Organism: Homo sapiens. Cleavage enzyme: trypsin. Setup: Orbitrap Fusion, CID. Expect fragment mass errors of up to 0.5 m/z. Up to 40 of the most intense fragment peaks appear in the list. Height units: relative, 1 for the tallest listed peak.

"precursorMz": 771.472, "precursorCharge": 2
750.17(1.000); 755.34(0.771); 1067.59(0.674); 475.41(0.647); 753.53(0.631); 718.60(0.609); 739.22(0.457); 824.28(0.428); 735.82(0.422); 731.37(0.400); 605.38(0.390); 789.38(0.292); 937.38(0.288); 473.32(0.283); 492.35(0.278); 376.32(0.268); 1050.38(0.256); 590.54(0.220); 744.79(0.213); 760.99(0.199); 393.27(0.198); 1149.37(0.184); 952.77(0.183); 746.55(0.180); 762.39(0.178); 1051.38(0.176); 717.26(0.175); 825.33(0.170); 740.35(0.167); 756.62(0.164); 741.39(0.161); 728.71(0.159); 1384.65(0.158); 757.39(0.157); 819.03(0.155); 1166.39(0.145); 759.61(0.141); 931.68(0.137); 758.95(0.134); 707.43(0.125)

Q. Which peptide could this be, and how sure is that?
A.
1. [+229.1629]-YVLLAYDVK[+229.1629] | 0.99

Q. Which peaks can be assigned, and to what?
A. 376.32 is y1, 393.27 is b1, 475.41 is y2, 492.35 is b2, 590.54 is y3, 605.38 is b3, 718.60 is b4, 753.53 is y4, 762.39 is p-H2O^2, 789.38 is b5, 824.28 is y5, 825.33 is y5 13C, 937.38 is y6, 952.77 is b6, 1067.59 is b7

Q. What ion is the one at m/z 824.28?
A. The ion observed at m/z 824.28 is y5. It represents the last 5 residues (AYDVK), charge 1+.

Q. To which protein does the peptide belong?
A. Inactive dipeptidyl peptidase 10 (DPP10, Q8N608), residues 138 to 146.

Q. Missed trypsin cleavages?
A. No site was missed.

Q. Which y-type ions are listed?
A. y1, y2, y3, y4, y5 and y6.